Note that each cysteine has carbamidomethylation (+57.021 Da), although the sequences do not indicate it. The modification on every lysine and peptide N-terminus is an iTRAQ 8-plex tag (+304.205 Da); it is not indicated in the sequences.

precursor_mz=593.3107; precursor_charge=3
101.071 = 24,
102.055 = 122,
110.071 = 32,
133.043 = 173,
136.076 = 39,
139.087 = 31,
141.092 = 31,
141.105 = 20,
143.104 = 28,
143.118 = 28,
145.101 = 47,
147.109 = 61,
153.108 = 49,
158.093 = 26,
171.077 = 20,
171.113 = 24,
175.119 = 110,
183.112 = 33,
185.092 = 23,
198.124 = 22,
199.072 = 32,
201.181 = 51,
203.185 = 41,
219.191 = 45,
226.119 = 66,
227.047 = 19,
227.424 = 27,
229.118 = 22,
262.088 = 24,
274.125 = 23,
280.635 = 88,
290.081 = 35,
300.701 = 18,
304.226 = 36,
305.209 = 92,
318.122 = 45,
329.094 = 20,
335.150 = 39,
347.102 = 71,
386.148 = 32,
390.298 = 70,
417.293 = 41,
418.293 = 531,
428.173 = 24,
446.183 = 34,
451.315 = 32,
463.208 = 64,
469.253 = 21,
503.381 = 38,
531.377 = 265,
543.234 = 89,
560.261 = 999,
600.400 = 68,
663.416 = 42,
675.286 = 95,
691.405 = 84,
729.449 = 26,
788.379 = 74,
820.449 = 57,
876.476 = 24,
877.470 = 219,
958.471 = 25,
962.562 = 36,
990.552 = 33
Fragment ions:
- y(1), 175.12
- y(2), 335.15
- y(3), 463.21
- y(4), 560.26
- y(4)²⁺, 280.64
- y(5), 675.29
- y(6), 788.38
- y(8), 958.47
- b(1), 418.29
- b(2), 531.38
- b(3), 691.41
- b(4), 820.45
- b(5), 877.47
- b(6), 990.55
- y(1)-NH3, 158.09
- y(2)-NH3, 318.12
- y(3)-NH3, 446.18
- y(4)-NH3, 543.23
- a(1), 390.30
- a(2), 503.38
- a(3), 663.42
- a(6), 962.56
- int GL-CO, 143.12
- int GL, 171.11
- int PQ-CO, 198.12
- int PQ, 226.12
- int LD, 229.12
- int CE, 290.08
- int CEG, 347.10
- int PQC, 386.15
- imm(Q), 101.07
- imm(E), 102.06
- imm(C(cam)), 133.04
- cleaved tag, 305.21
Possible peptides:
#1 LLCEGLLDPQCR, probability 0.99
Mods: only the fixed ones | Chemical formula: C68[13C]7H128N21[15N]O23S2 | Error: -3.7 ppm | Bond coverage: 11 of 11 | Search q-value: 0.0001 | Order taken from the database: none

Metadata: Derived from Capra hircus. Sample details: strain: Anhui white goat; material: ovary; itraq mix: prepubertal and pubertal ovaries. Protease: trypsin. Data were collected on Q Exactive HF.